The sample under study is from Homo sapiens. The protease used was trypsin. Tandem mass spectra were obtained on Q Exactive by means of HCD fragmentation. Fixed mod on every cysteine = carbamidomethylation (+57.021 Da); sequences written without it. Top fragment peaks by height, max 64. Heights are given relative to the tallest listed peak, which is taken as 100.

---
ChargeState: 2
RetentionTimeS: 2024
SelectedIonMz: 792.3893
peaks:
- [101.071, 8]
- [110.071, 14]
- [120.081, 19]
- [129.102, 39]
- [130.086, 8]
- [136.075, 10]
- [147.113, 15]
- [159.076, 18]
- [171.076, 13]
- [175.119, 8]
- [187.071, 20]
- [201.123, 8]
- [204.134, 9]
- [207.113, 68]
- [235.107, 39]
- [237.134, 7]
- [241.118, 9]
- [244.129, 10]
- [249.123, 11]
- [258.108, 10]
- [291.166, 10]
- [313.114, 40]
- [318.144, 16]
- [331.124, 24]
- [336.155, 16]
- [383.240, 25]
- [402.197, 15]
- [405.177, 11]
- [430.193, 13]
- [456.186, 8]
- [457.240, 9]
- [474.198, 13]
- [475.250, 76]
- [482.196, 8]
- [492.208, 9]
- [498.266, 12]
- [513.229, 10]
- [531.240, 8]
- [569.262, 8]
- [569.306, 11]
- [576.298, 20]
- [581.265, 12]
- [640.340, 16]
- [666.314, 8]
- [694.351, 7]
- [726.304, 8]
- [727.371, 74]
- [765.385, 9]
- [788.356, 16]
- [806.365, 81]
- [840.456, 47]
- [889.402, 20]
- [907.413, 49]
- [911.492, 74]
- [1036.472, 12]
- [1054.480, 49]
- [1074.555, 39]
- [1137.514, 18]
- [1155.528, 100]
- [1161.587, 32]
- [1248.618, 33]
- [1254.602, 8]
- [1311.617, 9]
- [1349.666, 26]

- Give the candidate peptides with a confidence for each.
  SFTSSYAISAAN[Deamidated]HVK (confidence 99%)

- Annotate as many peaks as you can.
  imm(H) at 110.07 | imm(F) at 120.08 | y1-H2O at 129.10 | y1-NH3 at 130.09 | imm(Y) at 136.08 | y1 at 147.11 | int. SA at 159.08 | int. AN[Deamidated] at 187.07 | int. IS at 201.12 | a2 at 207.11 | b2 at 235.11 | int. HV at 237.13 | int. FT at 249.12 | int. AAN[Deamidated] at 258.11 | b3-H2O at 318.14 | b3 at 336.16 | y3 at 383.24 | b4-H2O at 405.18 | b5-H2O at 492.21 | y4 at 498.27 | y5 at 569.31 | y6 at 640.34 | b7-H2O at 726.30 | y7 at 727.37 | y8 at 840.46 | y9 at 911.49 | y10 at 1074.56 | y11 at 1161.59 | y12 at 1248.62 | y13 at 1349.67

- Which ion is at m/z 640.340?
  Peak m/z 640.340 -> y6: the last 6 residues (AANHVK), charge 1+.

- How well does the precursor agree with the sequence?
  m/z calculated: 792.3886. Resulting error: +0.8 ppm.

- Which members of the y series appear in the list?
  y1, y3, y4, y5, y6, y7, y8, y9, y10, y11, y12 and y13.

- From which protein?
  cGMP-inhibited 3',5'-cyclic phosphodiesterase 3A (PDE3A, Q14432), residues 492 to 506.